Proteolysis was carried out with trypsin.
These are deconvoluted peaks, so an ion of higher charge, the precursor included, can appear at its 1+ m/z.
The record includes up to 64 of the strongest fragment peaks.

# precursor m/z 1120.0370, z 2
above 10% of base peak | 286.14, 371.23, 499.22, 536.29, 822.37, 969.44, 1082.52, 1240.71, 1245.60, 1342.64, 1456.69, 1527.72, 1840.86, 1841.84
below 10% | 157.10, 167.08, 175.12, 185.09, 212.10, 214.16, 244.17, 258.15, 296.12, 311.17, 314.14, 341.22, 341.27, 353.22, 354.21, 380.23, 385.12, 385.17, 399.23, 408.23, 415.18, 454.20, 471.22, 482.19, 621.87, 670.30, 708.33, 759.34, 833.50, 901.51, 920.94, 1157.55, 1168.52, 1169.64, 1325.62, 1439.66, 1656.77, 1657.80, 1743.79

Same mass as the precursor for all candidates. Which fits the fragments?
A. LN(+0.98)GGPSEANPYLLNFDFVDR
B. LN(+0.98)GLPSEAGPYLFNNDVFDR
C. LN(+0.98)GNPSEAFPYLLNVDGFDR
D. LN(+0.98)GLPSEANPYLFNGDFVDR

LN(+0.98)GLPSEANPYLFNGDFVDR (D). Looking at matched b and y ions, we get 3 for A, 10 for B, 4 for C and 17 for D.

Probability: 0.95
Interpreted peaks: 175.12 -> y1, 536.29 -> y4, 708.33 -> y6, 822.37 -> y7, 969.44 -> y8, 1082.52 -> y9, 1245.60 -> y10, 1342.64 -> y11, 1456.69 -> y12, 1527.72 -> y13, 1656.77 -> y14, 1743.79 -> y15, 1840.86 -> y16, 920.94 -> y16(2+), 286.14 -> b3, 399.23 -> b4, 1157.55 -> b11, 1325.62 -> y11-NH3, 1439.66 -> y12-NH3, 258.15 -> a3, 371.23 -> a4, 157.10 -> int(PS-CO), 167.08 -> int(PS-H2O), 185.09 -> int(PS), 212.10 -> int(NP), 296.12 -> int(PSE-H2O), 314.14 -> int(PSE), 385.17 -> int(PSEA), 499.22 -> int(PSEAN)